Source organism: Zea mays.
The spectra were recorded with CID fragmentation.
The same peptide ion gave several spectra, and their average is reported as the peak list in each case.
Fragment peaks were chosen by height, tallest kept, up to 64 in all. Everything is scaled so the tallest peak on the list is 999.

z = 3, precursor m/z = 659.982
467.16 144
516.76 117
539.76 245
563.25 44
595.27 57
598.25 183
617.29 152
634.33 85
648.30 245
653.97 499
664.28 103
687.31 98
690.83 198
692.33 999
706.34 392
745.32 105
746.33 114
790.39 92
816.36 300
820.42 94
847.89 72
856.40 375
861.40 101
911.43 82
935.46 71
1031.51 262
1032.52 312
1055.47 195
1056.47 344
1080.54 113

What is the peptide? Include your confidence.
EHSMIFAMPNKPGEFSR
Posterior probability: 99%
Lower-ranked matches: none close

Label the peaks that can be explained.
692.33 is y6 | 653.97 is p-18^3+ | 856.40 is y15^2+ | 1032.52 is y9 isotope | 816.36 is b7 | 1031.51 is y9 | 690.83 is y12^2+ | 598.25 is b5 | 617.29 is y11^2+ | 467.16 is b4-18 | 745.32 is b6 | 820.42 is y7 | 847.89 is y15-17^2+ | 595.27 is y5

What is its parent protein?
15-cis-phytoene desaturase, chloroplastic/chromoplastic (PDS1, P49086), residues 177 to 193.

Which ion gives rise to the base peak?
The ion observed at m/z 692.33 is y6. It represents the last 6 residues (PGEFSR), charge 1+.